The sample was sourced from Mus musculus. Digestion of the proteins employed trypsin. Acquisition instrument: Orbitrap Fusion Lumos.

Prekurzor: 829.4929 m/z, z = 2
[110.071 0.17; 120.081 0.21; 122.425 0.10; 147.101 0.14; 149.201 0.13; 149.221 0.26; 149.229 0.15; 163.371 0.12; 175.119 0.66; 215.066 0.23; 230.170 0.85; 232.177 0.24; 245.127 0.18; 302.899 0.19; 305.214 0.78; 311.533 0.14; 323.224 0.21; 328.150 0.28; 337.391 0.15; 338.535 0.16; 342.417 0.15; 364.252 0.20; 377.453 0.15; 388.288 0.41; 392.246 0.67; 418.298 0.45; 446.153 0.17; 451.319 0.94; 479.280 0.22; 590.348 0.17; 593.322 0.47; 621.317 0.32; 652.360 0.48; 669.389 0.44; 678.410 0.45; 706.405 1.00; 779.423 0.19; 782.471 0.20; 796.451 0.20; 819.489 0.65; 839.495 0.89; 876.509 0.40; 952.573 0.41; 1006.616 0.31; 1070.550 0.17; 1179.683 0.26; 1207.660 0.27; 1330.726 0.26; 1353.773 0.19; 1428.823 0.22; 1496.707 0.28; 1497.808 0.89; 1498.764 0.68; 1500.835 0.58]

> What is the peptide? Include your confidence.
[+304.2071]-SSGGLLGLW[+31.9898]K[+304.2071]
Est. probability: 90%

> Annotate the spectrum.
305.21: tag ion, 364.25: a1, 392.25: b1, 451.32: y1, 479.28: b2, 590.35: y8^2+, 593.32: b4, 652.36: y2-NH3, 669.39: y2, 678.41: a5, 706.41: b5, 782.47: y3, 819.49: b6, 839.50: y4, 876.51: b7, 952.57: y5, 1207.66: b9

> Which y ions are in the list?
y1, y2, y3, y4, y5 and y8.

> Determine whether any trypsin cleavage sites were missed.
Missed sites: 0.

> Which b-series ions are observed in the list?
b1, b2, b4, b5, b6, b7 and b9.